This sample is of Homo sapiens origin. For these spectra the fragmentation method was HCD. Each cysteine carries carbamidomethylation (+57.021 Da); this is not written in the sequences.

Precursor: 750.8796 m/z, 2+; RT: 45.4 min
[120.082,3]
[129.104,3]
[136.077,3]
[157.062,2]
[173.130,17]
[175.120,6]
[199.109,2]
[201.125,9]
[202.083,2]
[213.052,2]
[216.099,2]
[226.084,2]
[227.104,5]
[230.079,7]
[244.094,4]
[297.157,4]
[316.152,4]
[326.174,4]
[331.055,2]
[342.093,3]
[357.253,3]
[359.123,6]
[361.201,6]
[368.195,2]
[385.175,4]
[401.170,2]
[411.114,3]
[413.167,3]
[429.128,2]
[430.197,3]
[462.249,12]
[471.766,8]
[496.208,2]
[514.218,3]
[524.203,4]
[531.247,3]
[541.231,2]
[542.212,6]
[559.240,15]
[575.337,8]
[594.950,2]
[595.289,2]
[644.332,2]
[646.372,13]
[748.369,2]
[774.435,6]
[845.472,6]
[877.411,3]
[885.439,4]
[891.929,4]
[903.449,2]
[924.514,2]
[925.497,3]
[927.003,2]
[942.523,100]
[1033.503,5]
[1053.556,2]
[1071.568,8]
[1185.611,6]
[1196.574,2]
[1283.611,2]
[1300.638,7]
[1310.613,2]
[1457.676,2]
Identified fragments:
175.120: y1
361.201: y2
462.249: y3
575.337: y4
646.372: y5
774.435: y6
845.472: y7
942.523: y8
471.766: y8^2
1071.568: y9
1185.611: y10
1300.638: y11
201.125: b2
316.152: b3
430.197: b4
559.240: b5
924.514: y8-H2O
925.497: y8-NH3
1053.556: y9-H2O
1283.611: y11-NH3
413.167: b4-NH3
541.231: b5-H2O
542.212: b5-NH3
173.130: a2
531.247: a5
199.109: int. EP-CO
202.083: int. DN-CO
216.099: int. NE-CO
226.084: int. NE-H2O
227.104: int. EP
230.079: int. DN
244.094: int. NE
297.157: int. PAQ
359.123: int. DNE
368.195: int. PAQA
Best hit: SLDNEPAQALTWR (secure, 99%)
Molecular formula: C65H101N19O22 | Calculated mass: 1499.7369 Da | Bond coverage: 11 of 12 | From protein: Zinc finger and SCAN domain-containing protein 20 (ZSCAN20, P17040) | Taxon: Homo sapiens | Neutral mass: 1499.745 Da | Residues whose order the peaks leave open: S1-L2